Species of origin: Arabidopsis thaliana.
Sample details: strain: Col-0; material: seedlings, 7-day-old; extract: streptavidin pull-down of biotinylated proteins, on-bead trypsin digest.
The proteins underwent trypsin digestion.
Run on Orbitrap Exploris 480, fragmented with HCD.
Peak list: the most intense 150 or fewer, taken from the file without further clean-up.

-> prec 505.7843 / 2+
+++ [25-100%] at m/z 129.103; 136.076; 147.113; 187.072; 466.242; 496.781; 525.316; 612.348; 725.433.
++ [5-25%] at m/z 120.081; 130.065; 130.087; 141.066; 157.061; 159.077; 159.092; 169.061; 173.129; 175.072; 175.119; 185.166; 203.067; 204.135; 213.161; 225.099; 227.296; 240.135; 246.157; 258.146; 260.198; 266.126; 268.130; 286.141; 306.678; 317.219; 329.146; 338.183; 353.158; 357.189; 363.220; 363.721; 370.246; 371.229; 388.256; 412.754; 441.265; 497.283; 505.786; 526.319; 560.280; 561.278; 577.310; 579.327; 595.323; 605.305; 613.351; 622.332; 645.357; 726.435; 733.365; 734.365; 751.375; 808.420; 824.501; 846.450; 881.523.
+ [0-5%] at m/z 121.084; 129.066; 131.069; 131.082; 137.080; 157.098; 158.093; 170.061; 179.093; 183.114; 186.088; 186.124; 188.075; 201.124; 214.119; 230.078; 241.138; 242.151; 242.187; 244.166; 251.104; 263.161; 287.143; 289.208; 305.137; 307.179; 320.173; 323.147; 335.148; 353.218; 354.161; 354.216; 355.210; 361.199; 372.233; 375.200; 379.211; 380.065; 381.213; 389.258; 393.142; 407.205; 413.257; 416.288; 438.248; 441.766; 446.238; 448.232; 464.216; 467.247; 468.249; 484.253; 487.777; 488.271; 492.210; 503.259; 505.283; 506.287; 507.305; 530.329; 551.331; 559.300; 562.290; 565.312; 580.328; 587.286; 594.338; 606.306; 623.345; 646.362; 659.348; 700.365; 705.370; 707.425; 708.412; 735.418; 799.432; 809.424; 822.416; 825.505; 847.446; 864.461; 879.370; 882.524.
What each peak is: y1+ +K at 147.113, y2+ +L at 260.198, y3+ +Q at 388.256, y4+ +H at 525.316, y4++ at 263.161, y5+ +S at 612.348, y5++ at 306.678, y6+ +L at 725.433, y6++ at 363.220, y7+ +V at 824.501, y7++ at 412.754, y8+ +G at 881.523, y8++ at 441.265, b2+ +EG at 187.072, b3+ +V at 286.141, b7+ at 751.375, b8+ +L at 864.461, y1-H2O+ at 129.103, y1-NH3+ at 130.087, y2-H2O+ at 242.187, y3-H2O+ at 370.246, y3-NH3+ at 371.229, y4-H2O+ at 507.305, y5-H2O+ at 594.338, y5-NH3+ at 595.323, y6-H2O+ at 707.425, y6-NH3+ at 708.412, y6-H2O++ at 354.216, b2-H2O+ at 169.061, b3-H2O+ at 268.130, b4-H2O+ at 381.213, b6-H2O+ at 605.305, b7-H2O+ at 733.365, b8-H2O+ at 846.450, a2+ at 159.077, a3+ at 258.146, precursor-H2O++ at 496.781, precursor++ at 505.786, internal-GV at 157.098, internal-LS-CO at 173.129, internal-LS-H2O at 183.114, internal-VL-CO at 185.166, internal-LS at 201.124, internal-VL at 213.161, internal-SH at 225.099, internal-QL at 242.151, internal-HQ at 266.126, internal-LSH-H2O at 320.173, internal-SHQ-H2O at 335.148, internal-LSH at 338.183, internal-SHQ at 353.158, internal-HQL at 379.211, internal-LSHQ at 466.242, b2+ isotope at 188.075, b3+ isotope at 287.143, y5++ isotope at 307.179, internal-SHQ isotope at 354.161, y6++ isotope at 363.721, y3-NH3+ isotope at 372.233, y3+ isotope at 389.258, y7++ isotope at 413.257, y8++ isotope at 441.766, internal-LSHQ isotope at 467.247, precursor-H2O++ isotope at 497.283, precursor++ isotope at 506.287, y4+ isotope at 526.319, b6-H2O+ isotope at 606.306, y5+ isotope at 613.351, y6+ isotope at 726.435, b7-H2O+ isotope at 734.365, y7+ isotope at 825.505, b8-H2O+ isotope at 847.446, y8+ isotope at 882.524
ID: EGVLSHQLK (0.99)
Modified residues: none | Formula: C44H75N13O14 | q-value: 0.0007 | Protein's organism: Arabidopsis thaliana | Precursor neutral mass: 1009.554 Da | Order not shown by the fragments: none